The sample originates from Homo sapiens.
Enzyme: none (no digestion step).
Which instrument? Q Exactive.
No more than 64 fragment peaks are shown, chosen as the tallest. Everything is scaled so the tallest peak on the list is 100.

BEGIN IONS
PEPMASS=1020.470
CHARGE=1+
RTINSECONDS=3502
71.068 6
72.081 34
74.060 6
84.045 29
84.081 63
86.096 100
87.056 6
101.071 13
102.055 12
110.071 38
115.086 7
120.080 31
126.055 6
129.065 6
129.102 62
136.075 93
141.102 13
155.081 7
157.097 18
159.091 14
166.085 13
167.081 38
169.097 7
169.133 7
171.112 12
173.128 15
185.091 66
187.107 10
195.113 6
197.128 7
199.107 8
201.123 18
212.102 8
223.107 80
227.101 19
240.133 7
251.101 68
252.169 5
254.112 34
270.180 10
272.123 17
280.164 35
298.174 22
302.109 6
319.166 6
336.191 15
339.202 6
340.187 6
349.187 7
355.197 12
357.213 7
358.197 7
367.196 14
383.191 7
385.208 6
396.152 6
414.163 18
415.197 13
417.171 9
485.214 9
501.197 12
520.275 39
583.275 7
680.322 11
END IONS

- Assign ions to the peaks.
  y1 +F	166.085
y2 +G	223.107
y3 +I	336.191
y5 +PS	520.275
b2 +SY	251.101
b3 +Y	414.163
b4 +S	501.197
int SPS-H2O	254.112
int SPS	272.123
int PSI-H2O	280.164
int PSI	298.174
int PSIG	355.197
int SPSI	385.208
imm. L/I	86.096
imm. F	120.080
imm. Y	136.075

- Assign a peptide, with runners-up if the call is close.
  SYYSPSIGF
Assignment confidence: 99%
Alternatives: none found

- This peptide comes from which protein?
  YTH domain-containing family protein 2 (YTHDF2, Q9Y5A9), residues 58 to 66.

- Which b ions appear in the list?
  b2, b3 and b4.